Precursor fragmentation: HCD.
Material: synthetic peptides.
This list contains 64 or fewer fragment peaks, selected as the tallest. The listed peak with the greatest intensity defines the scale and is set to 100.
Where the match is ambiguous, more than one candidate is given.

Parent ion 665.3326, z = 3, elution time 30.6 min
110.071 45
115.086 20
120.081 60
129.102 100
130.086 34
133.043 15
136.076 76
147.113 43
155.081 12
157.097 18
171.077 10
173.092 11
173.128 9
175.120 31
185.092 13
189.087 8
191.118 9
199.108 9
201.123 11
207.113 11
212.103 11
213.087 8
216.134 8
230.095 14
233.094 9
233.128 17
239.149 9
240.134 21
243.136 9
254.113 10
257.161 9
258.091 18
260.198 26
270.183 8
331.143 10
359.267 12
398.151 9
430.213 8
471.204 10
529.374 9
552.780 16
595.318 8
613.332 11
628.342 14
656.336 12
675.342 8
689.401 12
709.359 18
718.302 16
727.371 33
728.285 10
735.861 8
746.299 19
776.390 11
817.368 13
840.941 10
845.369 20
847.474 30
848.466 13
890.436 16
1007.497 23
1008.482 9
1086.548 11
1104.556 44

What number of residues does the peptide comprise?
Residues: 19.

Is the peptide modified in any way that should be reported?
Yes, it has carbamidomethylation on C11 and carbamidomethylation on C14.

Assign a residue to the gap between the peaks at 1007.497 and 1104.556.
The match is proline (P): gap 97.059, residue mass 97.053.

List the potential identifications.
GGPSTQKAYPC[+57.0215]GTC[+57.0215]GLVLK
Confidence in the match: 0.99

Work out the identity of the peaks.
129.102: y1-H2O, 130.086: y1-NH3, 133.043: imm C(cam), 136.076: imm Y, 147.113: y1, 212.103: b3, 260.198: y2, 270.183: GLV internal, 331.143: C[+57.0215]GL internal, 359.267: y3, 430.213: C[+57.0215]GLV internal, 529.374: y5, 552.780: y10++, 613.332: PSTQKA internal, 628.342: a7, 656.336: b7, 689.401: y6, 709.359: b8-H2O, 727.371: b8, 847.474: y8, 890.436: b9, 1007.497: y9, 1086.548: y10-H2O, 1104.556: y10

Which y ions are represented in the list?
y1, y2, y3, y5, y6, y8, y9 and y10.

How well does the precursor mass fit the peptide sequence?
The error is -0.1 ppm relative to the theoretical m/z of 665.3326.